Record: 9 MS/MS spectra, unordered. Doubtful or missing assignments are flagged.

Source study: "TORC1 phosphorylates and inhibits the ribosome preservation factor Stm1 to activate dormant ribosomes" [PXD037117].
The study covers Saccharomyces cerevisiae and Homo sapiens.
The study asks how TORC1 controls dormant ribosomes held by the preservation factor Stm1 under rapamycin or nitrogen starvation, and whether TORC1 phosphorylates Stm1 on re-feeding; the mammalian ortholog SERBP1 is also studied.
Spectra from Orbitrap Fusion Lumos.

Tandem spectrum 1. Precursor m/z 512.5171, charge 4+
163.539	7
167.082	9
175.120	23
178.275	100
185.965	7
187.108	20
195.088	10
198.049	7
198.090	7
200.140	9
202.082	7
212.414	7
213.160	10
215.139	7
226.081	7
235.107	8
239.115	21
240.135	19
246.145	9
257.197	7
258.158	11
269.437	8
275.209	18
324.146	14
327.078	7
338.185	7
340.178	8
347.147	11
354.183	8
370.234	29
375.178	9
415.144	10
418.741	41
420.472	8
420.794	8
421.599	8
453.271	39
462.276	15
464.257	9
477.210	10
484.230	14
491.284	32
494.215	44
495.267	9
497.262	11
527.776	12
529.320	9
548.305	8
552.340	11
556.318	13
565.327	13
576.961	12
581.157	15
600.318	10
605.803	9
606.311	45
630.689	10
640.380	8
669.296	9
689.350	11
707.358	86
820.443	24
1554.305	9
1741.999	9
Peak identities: nothing assigned
Candidate sequences: no reliable match

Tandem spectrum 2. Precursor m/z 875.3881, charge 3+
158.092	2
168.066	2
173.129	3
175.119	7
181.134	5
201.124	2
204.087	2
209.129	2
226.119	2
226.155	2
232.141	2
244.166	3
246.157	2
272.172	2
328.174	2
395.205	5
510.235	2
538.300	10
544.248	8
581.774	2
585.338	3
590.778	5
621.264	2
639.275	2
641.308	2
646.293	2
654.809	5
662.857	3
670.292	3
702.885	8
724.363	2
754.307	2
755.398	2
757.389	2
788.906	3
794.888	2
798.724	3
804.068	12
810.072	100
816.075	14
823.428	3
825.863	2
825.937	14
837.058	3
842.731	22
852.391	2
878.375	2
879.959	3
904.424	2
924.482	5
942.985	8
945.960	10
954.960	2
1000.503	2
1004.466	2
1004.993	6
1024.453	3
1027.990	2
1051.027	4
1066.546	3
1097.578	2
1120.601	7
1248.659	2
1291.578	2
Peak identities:
mz,ion
175.119,y1 +R
538.300,y4 +YIS
724.363,y6 +AD
823.428,y7 +V
924.482,y8 +T
1120.601,y10 +PV
1248.659,y11 +Q
702.885,y12(2+) +R
788.906,y14(2+) +GD
328.174,b3 +GNR
544.248,b5 +TD
158.092,y1-17
879.959,y16-98(2+)
670.292,b7-98
842.731,precursor-98(3+)
Candidate sequences: {"GNRTDGS[Phospho]IS[Phospho]GDRQPVTVADYISR": "95%"}

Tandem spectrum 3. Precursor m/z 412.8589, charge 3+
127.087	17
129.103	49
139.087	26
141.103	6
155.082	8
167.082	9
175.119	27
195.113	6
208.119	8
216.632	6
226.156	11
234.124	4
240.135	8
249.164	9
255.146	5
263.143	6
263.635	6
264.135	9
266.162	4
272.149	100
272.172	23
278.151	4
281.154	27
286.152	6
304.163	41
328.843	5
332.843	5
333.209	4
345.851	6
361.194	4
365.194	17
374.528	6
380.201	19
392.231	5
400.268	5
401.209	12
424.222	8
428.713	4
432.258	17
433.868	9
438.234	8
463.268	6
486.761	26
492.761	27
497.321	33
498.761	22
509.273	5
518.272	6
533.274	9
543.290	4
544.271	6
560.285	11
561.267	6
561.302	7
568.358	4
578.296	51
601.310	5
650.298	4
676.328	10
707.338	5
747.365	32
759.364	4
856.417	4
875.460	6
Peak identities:
mz,ion
175.119,y1 +R
304.163,y2 +E
432.258,y3 +K
216.632,y3(2+)
561.302,y4 +E
281.154,y4(2+)
676.328,y5 +D
747.365,y6 +A
875.460,y7 +K
438.234,y7(2+)
486.761,y8(2+) +P
286.152,y2-18
208.119,y3-17(2+)
543.290,y4-18
544.271,y4-17
272.149,y4-18(2+)
167.082,b2-98
264.135,b3-98
392.231,b4-98
463.268,b5-98
578.296,b6-98
707.338,b7-98
380.201,precursor-98(3+)
195.113,PP internal
226.156,PK internal
509.273,PPKAD internal
Candidate sequences: {"S[Phospho]PPKADEKER": "99%"}

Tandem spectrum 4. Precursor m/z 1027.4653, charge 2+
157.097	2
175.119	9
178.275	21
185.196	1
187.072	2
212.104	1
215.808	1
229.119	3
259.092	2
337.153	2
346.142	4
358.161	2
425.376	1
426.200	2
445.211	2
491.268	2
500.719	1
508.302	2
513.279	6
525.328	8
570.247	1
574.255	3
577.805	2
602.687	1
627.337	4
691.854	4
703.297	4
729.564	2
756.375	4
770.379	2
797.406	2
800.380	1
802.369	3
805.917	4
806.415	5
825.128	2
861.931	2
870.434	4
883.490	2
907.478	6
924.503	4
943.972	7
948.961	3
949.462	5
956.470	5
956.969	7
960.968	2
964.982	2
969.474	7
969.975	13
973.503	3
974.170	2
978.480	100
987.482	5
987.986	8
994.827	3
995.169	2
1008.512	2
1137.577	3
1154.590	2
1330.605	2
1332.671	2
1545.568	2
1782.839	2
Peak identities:
mz,ion
175.119,y1 +R
525.328,y4 +PPR
924.503,y8
513.279,y9(2+) +T
1154.590,y10 +E
577.805,y10(2+)
627.337,y11(2+) +V
691.854,y12(2+) +E
756.375,y13(2+) +E
805.917,y14(2+) +V
870.434,y15(2+) +E
943.972,y16(2+) +F
508.302,y4-17
907.478,y8-17
1008.512,y9-17
1137.577,y10-17
797.406,y14-17(2+)
861.931,y15-17(2+)
346.142,b3-98
445.211,b4-98
574.255,b5-98
703.297,b6-98
802.369,b7-98
1330.605,b12-98
978.480,precursor-98(2+)
212.104,PN internal
229.119,EV internal
259.092,EE internal
358.161,EVE internal
806.415,y14(2+) isotope
Candidate sequences: {"S[Phospho]FEVEEVETPNSTPPRR": "99%"}

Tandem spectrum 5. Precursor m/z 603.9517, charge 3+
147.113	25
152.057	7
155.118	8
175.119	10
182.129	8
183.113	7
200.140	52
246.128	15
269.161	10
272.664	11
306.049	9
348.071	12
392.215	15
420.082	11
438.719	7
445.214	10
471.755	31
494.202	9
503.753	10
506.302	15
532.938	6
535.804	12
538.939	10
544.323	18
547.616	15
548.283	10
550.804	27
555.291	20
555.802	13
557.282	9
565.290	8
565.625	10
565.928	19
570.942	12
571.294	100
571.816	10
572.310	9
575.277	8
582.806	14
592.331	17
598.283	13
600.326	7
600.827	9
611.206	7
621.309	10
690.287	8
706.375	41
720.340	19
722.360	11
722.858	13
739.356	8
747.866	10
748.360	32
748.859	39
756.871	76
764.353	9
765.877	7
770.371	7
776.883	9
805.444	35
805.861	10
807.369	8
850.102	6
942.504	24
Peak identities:
mz,ion
147.113,y1 +K
392.215,y4 +SGT
592.331,y6 +SI
706.375,y7 +N
805.444,y8 +V
942.504,y9 +H
471.755,y9(2+)
535.804,y10(2+) +K
600.326,y11(2+) +E
722.360,y13(2+) +ED
805.861,y14(2+) +S[Phospho]
200.140,b2 +AK
611.206,b5 +S[Phospho]ED
756.871,y14-98(2+)
182.129,b2-18
183.113,b2-17
269.161,b3-98
770.371,b7-98
494.202,b8-18(2+)
503.753,b9-98(2+)
571.294,precursor-98(3+)
598.283,precursor-17(3+)
600.827,y11(2+) isotope
722.858,y13(2+) isotope
Candidate sequences: {"AKS[Phospho]EDEKHVNSISGTK": "99%"}

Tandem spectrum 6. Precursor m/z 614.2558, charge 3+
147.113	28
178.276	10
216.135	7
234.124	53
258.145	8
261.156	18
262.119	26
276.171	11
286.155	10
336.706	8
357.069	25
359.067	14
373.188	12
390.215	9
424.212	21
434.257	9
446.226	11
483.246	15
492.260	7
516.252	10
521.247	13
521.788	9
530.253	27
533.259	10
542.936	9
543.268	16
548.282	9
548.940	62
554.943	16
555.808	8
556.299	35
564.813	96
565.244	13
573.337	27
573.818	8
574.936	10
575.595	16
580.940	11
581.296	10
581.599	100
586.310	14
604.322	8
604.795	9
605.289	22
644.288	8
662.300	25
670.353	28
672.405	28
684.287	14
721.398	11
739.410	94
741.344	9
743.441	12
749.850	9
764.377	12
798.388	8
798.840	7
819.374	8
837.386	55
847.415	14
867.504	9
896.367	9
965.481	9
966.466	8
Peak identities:
mz,ion
147.113,y1 +K
446.226,y4 +PSD
533.259,y5 +S
662.300,y6 +E
847.415,y8 +GK
424.212,y8(2+)
530.253,y10(2+) +PD
644.288,y6-18
521.247,y10-18(2+)
684.287,b5-98
896.367,b7-98
798.840,b14-98(2+)
581.599,precursor-98(3+)
Candidate sequences: {"KRS[Phospho]YS[Phospho]PDGKESPSDK": "85%", "KRSY[Phospho]S[Phospho]PDGKESPSDK": "10%"}
Too few site-determining ions to place the modification firmly.

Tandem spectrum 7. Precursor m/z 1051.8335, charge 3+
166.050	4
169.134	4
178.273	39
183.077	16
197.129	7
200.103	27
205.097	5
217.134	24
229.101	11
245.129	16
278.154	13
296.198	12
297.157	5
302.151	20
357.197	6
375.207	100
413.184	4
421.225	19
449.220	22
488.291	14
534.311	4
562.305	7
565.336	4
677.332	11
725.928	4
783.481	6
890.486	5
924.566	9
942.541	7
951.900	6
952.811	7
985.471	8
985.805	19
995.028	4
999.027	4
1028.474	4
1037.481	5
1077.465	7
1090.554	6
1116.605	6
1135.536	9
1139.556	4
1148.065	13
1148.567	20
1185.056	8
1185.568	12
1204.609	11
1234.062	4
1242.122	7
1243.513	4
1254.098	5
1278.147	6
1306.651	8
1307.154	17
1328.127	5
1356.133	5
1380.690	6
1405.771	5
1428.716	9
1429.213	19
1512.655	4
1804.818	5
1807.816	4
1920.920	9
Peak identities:
mz,ion
278.154,y2 +MK
375.207,y3 +P
488.291,y4 +I
783.481,y7 +PVV
725.928,y13(2+)
890.486,y16(2+) +AEE
985.471,y26(3+)
200.103,b2 +AQ
297.157,b3 +P
357.197,y3-18
1090.554,y20-98(2+)
1148.065,y21-98(2+)
1204.609,y22-98(2+)
1278.147,y23-98(2+)
1306.651,y24-98(2+)
1428.716,y26-98(2+)
183.077,b2-17
169.134,PV-28 internal
197.129,PV internal
205.097,FG internal
217.134,PF-28 internal
229.101,PM internal
245.129,PF internal
296.198,PVV internal
302.151,PFG internal
449.220,PFGF internal
562.305,PFGFI internal
565.336,PATPVV internal
677.332,PFGFID internal
985.805,y26(3+) isotope
1148.567,y21-98(2+) isotope
1307.154,y24-98(2+) isotope
1429.213,y26-98(2+) isotope
Candidate sequences: {"AQPFGFIDS[Phospho]DTDAEEERIPATPVVIPMK": "50%", "AQPFGFIDSDTDAEEERIPAT[Phospho]PVVIPMK": "30%", "AQPFGFIDSDT[Phospho]DAEEERIPATPVVIPMK": "15%"}
Too few site-determining ions to place the modification firmly.

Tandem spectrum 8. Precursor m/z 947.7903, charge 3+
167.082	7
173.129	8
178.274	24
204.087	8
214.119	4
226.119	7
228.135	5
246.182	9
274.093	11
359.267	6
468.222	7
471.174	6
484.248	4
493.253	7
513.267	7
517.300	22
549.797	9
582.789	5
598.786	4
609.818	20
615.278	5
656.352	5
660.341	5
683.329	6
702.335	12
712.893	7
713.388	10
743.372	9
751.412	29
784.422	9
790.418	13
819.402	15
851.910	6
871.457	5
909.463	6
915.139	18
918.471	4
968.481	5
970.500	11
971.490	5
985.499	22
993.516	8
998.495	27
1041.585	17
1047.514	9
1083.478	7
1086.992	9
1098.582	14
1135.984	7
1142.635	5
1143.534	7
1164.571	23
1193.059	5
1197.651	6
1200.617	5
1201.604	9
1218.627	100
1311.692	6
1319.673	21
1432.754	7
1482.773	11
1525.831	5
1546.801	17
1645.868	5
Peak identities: nothing assigned
Candidate sequences: no reliable match

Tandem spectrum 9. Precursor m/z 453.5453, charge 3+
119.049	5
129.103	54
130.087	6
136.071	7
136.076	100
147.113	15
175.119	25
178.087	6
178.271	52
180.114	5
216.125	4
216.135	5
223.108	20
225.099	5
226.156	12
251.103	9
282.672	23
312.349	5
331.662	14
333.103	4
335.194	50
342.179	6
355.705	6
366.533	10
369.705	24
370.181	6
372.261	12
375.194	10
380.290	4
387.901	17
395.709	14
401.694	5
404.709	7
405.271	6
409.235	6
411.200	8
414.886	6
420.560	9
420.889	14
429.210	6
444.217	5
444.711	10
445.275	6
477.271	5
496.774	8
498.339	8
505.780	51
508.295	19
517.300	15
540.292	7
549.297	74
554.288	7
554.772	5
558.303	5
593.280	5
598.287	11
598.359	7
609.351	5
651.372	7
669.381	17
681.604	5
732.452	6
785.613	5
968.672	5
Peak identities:
mz,ion
175.119,y1 +R
669.381,y6
335.194,y6(2+)
554.772,y10(2+)
370.181,y10(3+)
598.287,y11(2+) +S
251.103,b2 +YS
651.372,y6-18
369.705,y7-98(2+)
477.271,y9-98(2+)
505.780,y10-98(2+)
549.297,y11-98(2+)
223.108,a2
420.889,precursor-98(3+)
216.135,SK internal
136.076,imm. Y
Candidate sequences: {"YSGSKS[Phospho]PGPSRR": "90%", "YSGS[Phospho]KSPGPSRR": "5%"}
Too few site-determining ions to place the modification firmly.